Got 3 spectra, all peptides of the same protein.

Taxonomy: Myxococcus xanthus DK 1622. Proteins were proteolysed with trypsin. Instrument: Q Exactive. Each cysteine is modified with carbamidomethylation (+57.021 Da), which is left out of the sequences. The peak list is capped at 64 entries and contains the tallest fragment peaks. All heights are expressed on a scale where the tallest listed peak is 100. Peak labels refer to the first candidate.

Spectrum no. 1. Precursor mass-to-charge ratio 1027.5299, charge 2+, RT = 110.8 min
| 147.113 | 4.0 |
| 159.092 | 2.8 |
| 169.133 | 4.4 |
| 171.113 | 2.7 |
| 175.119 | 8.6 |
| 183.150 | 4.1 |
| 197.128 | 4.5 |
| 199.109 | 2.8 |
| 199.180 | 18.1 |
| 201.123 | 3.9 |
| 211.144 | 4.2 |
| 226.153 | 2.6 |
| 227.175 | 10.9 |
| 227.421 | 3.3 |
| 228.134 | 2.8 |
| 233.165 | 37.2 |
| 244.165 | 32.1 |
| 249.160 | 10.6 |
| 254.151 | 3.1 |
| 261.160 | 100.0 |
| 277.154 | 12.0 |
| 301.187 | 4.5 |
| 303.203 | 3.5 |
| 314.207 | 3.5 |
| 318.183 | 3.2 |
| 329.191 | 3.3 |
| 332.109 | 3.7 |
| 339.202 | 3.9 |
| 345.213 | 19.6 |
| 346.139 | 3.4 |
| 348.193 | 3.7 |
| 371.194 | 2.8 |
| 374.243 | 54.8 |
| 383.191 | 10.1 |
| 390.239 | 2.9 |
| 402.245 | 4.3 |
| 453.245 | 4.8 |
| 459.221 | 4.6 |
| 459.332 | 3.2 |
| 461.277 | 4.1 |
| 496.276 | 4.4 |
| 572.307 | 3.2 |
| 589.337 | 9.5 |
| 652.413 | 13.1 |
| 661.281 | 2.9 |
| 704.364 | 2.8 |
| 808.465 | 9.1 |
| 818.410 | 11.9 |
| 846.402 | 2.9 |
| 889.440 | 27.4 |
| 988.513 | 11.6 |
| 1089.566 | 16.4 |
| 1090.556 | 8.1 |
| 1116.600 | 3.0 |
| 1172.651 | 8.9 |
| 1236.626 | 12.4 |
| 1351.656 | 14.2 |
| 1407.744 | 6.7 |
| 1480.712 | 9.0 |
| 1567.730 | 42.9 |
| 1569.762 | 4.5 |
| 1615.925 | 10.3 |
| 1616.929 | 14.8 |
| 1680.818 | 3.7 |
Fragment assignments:
147.113 y1
171.113 internal VA
199.109 internal TP
199.180 internal LL-CO
201.123 internal IS
226.153 y2-H2O
227.175 internal LL
233.165 a2
244.165 y2
261.160 b2
314.207 internal LIS
332.109 internal SED
345.213 y3
348.193 internal FTV
374.243 b3
572.307 y5-NH3
589.337 y5
704.364 y6
818.410 y7
889.440 y8
988.513 y9
1089.566 y10
1236.626 y11
1351.656 y12
1567.730 y14
1680.818 y15
Possible peptides:
- FLLISEDFTVANDMLTPK	0.99

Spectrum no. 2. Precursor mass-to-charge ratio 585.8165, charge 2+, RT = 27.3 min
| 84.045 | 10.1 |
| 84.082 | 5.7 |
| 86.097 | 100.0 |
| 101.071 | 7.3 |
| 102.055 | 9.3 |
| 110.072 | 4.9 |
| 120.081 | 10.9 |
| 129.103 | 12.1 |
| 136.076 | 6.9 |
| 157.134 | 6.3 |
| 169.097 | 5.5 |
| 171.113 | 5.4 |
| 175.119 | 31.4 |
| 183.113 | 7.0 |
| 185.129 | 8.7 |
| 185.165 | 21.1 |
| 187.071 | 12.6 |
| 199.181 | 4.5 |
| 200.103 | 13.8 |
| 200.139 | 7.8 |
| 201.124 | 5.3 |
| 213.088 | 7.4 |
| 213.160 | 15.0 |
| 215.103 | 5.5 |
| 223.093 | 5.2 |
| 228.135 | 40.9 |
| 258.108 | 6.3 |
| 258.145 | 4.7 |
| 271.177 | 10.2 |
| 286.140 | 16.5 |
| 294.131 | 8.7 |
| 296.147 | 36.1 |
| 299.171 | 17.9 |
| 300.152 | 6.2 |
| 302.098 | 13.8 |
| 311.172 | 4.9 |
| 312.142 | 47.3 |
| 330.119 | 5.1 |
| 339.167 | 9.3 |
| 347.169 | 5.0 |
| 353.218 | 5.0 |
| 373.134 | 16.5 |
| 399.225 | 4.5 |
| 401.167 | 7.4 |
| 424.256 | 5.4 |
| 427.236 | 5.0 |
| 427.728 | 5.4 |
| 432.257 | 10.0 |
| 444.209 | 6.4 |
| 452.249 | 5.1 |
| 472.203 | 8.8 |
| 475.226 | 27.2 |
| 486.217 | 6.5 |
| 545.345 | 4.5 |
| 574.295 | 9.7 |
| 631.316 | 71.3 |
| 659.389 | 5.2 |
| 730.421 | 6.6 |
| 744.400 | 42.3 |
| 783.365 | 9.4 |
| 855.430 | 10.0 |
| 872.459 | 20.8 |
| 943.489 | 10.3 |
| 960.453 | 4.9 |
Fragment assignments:
84.045 immonium Q-NH3
86.097 immonium L/I
101.071 immonium Q
157.134 internal LA-CO
171.113 internal GL
175.119 y1
185.129 internal LA
200.103 internal AQ
200.139 a3
228.135 b3
271.177 a4
299.171 b4
347.169 y3
427.728 y9-H2O++
475.226 y5
574.295 y6
631.316 y7
744.400 y8
855.430 y9-NH3
872.459 y9
943.489 y10
Possible peptides:
- GGLAQLGVGAGDR	0.99

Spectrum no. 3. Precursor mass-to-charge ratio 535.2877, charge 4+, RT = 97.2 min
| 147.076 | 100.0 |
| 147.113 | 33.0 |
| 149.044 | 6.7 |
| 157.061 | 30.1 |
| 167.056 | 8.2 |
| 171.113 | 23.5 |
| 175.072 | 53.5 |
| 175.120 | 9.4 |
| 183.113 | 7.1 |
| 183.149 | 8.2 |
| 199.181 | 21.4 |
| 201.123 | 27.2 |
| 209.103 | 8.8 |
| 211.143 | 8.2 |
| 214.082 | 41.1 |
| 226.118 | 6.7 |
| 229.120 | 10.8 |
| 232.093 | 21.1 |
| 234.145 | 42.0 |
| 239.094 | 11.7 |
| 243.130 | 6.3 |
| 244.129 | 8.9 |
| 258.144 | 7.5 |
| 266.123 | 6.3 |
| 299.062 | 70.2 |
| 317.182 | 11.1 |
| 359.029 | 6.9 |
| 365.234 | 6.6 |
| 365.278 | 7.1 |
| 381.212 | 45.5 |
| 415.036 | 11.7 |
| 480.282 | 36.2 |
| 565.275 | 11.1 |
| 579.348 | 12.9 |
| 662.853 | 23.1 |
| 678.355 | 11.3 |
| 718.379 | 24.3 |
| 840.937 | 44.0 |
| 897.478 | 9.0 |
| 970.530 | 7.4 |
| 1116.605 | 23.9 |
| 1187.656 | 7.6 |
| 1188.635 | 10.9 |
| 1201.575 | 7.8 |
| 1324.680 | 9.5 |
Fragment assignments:
147.076 a2
147.113 y1
157.061 b2-H2O
171.113 internal GL
175.072 b2
201.123 internal LD-CO
209.103 internal HA
214.082 b3-H2O
229.120 internal LD
232.093 b3
234.145 y2
244.129 internal DK
258.144 internal SGL
266.123 internal QH
381.212 y3
480.282 y4
579.348 y5
662.853 y11++
718.379 y12-NH3++
840.937 y14++
897.478 y15++
1116.605 y9
1187.656 y10
1324.680 y11
Possible peptides:
- SSGLLDLQHAFFDKVVFSK	0.99

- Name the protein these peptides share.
  Long-chain-fatty-acid--CoA ligase (MXAN_2536, Q1D9B8).

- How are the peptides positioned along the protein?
  GGLAQLGVGAGDR (51-63), SSGLLDLQHAFFDKVVFSK (308-326), FLLISEDFTVANDMLTPK (556-573).

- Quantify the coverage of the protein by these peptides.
  50 of 604 residues covered (8%).